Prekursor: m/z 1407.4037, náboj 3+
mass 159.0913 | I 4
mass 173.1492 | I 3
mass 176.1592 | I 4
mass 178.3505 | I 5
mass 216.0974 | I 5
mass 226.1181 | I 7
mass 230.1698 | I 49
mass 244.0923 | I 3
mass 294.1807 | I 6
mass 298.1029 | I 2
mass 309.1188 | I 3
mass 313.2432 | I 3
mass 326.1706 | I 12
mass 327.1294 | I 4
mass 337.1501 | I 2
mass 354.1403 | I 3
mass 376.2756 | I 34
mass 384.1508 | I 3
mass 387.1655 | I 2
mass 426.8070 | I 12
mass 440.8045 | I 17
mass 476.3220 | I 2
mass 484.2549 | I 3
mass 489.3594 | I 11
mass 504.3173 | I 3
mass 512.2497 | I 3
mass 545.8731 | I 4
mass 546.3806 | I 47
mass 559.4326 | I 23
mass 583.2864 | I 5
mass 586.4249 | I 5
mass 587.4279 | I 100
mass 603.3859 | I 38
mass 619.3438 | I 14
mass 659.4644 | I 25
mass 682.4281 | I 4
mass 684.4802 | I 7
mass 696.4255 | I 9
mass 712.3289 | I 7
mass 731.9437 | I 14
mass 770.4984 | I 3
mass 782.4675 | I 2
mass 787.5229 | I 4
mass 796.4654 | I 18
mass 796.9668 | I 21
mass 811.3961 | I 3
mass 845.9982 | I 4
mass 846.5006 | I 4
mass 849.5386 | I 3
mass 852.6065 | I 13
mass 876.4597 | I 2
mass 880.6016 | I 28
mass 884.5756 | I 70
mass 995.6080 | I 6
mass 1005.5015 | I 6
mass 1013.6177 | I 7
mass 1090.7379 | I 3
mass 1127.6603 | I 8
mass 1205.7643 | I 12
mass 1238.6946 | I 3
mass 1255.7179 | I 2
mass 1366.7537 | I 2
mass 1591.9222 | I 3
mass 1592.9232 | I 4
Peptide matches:
#1 [+229.1629]-K[+229.1629]PPVPLDWAEVQSQGEETNASDQQNEPQLGLK[+229.1629] (confidence 0.99)
Mass error: -2.7 ppm; Share of listed intensity explained: 90%; Bond coverage: 18 of 31; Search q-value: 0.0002; Protein: SUMO-activating enzyme subunit 2 (UBA2, Q9UBT2); Location: 277-308; Taxon: Homo sapiens
Fragment annotation: 159.0913: immonium W, 216.0974: internal-QS, 226.1181: internal-PQ, 230.1698: whole tag, 244.0923: internal-DQ, 294.1807: internal-PPV, 326.1706: internal-PLD, 376.2756: y1, 387.1655: internal-WAE, 440.8045: b4^2, 489.3594: y2, 504.3173: internal-PPVPL, 512.2497: internal-PLDW, 545.8731: b6^2, 546.3806: y3, 559.4326: a1, 583.2864: internal-PLDWA, 587.4279: b1, 603.3859: b7^2, 619.3438: internal-PPVPLD, 659.4644: y4, 684.4802: b2, 696.4255: b8^2, 712.3289: internal-PLDWAE, 731.9437: b9^2, 770.4984: y5-NH3, 787.5229: y5, 796.4654: b10^2, 796.9668: b10^2 iso1, 845.9982: b11^2, 846.5006: b11^2 iso1, 852.6065: a4, 880.6016: b4, 884.5756: y6, 995.6080: y7-H2O, 1013.6177: y7, 1090.7379: b6, 1127.6603: y8, 1205.7643: b7, 1238.6946: y9-NH3, 1255.7179: y9, 1366.7537: y10-NH3, 1591.9222: b10, 1592.9232: b10 iso1

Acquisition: The study covers Homo sapiens and Mus musculus. Sample details: material: patient-derived xenograft tumor; clinical group: ER-positive breast cancer; fraction: 04. Protein cleavage by trypsin. Mass spectrometer LTQ Orbitrap, fragmentation HCD.